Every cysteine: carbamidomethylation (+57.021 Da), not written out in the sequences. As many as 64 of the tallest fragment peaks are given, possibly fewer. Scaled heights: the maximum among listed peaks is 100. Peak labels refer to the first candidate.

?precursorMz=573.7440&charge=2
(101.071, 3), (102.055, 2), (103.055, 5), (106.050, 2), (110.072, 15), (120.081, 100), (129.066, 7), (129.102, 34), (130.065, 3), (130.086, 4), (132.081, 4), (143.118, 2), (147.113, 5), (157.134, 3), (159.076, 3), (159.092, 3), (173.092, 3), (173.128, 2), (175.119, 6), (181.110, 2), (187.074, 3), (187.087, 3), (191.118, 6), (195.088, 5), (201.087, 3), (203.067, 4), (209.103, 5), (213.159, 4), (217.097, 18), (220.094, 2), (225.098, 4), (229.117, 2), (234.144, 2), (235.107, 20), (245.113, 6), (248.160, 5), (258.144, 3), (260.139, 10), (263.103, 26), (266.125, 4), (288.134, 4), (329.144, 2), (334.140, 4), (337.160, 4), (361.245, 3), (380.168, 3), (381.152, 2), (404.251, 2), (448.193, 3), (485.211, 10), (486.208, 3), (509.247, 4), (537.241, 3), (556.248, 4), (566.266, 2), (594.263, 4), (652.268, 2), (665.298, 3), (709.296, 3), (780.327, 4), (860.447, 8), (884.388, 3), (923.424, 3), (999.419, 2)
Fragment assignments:
mz,ion
106.050,y1
220.094,y2
485.211,y5
556.248,y6
884.388,y9
999.419,y10
263.103,b2
334.140,b3
203.067,y2-NH3
235.107,a2
129.066,int GA
159.076,int DA-CO
173.092,int AE-CO
181.110,int AH-CO
187.074,int DA
195.088,int HG
201.087,int AE
209.103,int AH
266.125,int AHG
329.144,int AEQ
337.160,int QAH
380.168,int HGAN
101.071,imm. Q
102.055,imm. E
110.072,imm. H
120.081,imm. F
Candidates:
#1 FDAEQAHGANS, 0.99
PTMs: none
Theoretical neutral mass: 1145.4738 Da
Share of listed intensity explained: 57%
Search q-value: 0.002
Precursor neutral mass: 1145.473 Da
Residues the ladder does not order: E4-Q5, H7-A9

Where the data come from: Origin (species): Arabidopsis thaliana. Experimental condition: genotype: FER-GFP transgenic; treatment: FER-GFP pull-down. Cleavage enzyme: trypsin. Fragment spectra were generated by HCD and measured on Q Exactive Plus.